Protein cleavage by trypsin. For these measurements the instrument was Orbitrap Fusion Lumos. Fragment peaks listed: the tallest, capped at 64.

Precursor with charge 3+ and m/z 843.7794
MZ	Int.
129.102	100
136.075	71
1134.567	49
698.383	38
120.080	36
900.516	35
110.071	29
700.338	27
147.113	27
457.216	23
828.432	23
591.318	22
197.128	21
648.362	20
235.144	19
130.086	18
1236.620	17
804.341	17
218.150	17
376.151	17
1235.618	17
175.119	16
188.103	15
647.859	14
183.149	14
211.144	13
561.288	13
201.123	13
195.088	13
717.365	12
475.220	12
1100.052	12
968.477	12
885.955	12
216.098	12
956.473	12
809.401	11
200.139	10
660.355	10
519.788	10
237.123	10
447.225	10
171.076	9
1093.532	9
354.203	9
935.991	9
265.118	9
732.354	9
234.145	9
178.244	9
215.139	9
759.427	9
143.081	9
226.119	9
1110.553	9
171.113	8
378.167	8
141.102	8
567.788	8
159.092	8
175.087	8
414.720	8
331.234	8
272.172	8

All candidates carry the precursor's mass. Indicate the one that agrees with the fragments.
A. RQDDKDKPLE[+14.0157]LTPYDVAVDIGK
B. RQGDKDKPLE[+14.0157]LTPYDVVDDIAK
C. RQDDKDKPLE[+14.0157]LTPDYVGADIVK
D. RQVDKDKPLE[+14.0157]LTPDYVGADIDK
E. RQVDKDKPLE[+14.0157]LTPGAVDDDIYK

B, RQGDKDKPLE[+14.0157]LTPYDVVDDIAK. Matches among the b and y ions: 1 for A, 19 for B, 1 for C, 3 for D and 1 for E.

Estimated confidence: good
Peaks accounted for: 129.102 y_1-H2O+ | 130.086 y_1-NH3+ | 136.075 immonium Y | 147.113 y_1+ | 183.149 int PL-CO | 197.128 int LT-H2O | 200.139 y_2-H2O+ | 201.123 y_2-NH3+ | 211.144 int PL | 215.139 int LT | 218.150 y_2+ | 331.234 y_3+ | 354.203 int PLE[+14.0157] | 376.151 int PYD | 378.167 int YDV | 414.720 b_7++ | 457.216 b_4+ | 475.220 int PYDV | 519.788 b_9++ | 561.288 y_5+ | 567.788 y_10++ | 591.318 b_10++ | 647.859 b_11++ | 648.362 b_11++ iso1 | 660.355 y_6+ | 698.383 b_12++ | 700.338 b_6+ | 759.427 y_7+ | 828.432 b_7+ | 885.955 b_15++ | 1100.052 b_19++ | 1134.567 y_10+ | 1235.618 y_11+ | 1236.620 y_11+ iso1